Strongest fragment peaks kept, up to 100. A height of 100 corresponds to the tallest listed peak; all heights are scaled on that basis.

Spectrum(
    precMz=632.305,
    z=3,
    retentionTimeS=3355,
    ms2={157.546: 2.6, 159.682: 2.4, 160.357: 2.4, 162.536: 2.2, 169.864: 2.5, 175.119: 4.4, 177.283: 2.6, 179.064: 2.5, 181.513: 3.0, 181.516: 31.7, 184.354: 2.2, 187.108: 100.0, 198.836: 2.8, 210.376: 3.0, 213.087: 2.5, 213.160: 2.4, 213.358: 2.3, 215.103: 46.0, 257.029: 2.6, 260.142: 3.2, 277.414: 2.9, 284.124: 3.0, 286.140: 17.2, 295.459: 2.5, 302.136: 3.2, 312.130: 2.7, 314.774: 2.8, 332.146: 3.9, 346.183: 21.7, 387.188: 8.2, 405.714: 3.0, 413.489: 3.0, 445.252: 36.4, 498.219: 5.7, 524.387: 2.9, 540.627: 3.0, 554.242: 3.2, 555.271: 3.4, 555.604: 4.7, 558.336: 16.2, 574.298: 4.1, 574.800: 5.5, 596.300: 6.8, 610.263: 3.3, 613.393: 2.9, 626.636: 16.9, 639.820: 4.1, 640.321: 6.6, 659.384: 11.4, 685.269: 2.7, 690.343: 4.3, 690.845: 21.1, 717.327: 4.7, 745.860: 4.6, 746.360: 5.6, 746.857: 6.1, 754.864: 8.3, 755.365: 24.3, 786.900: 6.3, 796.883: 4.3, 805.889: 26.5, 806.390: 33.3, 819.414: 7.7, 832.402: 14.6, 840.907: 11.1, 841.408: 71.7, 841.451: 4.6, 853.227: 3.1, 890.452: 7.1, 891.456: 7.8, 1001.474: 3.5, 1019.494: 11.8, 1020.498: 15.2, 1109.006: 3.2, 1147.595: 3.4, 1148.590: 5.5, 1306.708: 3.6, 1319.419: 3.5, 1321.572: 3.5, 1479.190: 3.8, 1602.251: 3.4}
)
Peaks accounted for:
175.119	y1
187.108	a2
213.160	int. LV
215.103	b2
260.142	int. MK
284.124	int. ATE-H2O
286.140	b3
302.136	int. ATE
332.146	int. TET
346.183	y3
387.188	b4
445.252	y4
498.219	b5-H2O
558.336	y5
574.298	y10++
574.800	y10++ M+1
639.820	y11++
659.384	y6
690.343	y12++
745.860	y13-H2O++
746.360	y13-H2O++ M+1
746.857	y13-H2O++ M+2
754.864	y13++
819.414	y7
840.907	y15++
890.452	y8
891.456	y8 M+1
1019.494	y9
1147.595	y10
Top hit: DVATETMKEAC(+57.02)TLVGNR
Posterior probability: 99%
Not ruled out: none
Modified residues: carbamidomethylation on C11 | Chemical formula: C76H131N23O29S2 | Calculated mass: 1893.8924 Da | Explained intensity: 48% | Cleavages seen: 14 of 16 | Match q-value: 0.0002 | Protein match: Elongation factor 3 (CHLRE_04g222700v5, A8ISZ1) | Protein positions: 200-216 | Species: Chlamydomonas reinhardtii | Stretches of unproven order: D1-V2, G15-N16

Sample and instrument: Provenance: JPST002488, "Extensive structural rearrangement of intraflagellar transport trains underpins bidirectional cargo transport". Organism(s): Chlamydomonas reinhardtii. Recorded for this sample: strain: CC-4422 (dhc1b-3, mt+); genotype: dhc1b-3 temperature-sensitive dynein-2 heavy chain mutant; material: cilia; treatment: 34 °C for 10 hours, in situ DSSO cross-linking; medium: Tris-acetate-phosphate (TAP); extract: DSSO cross-linked peptides, size exclusion chromatography fraction; fraction: SEC C4. Proteins were subjected to digestion with trypsin. The mass spectrometer used for acquisition was Orbitrap Eclipse.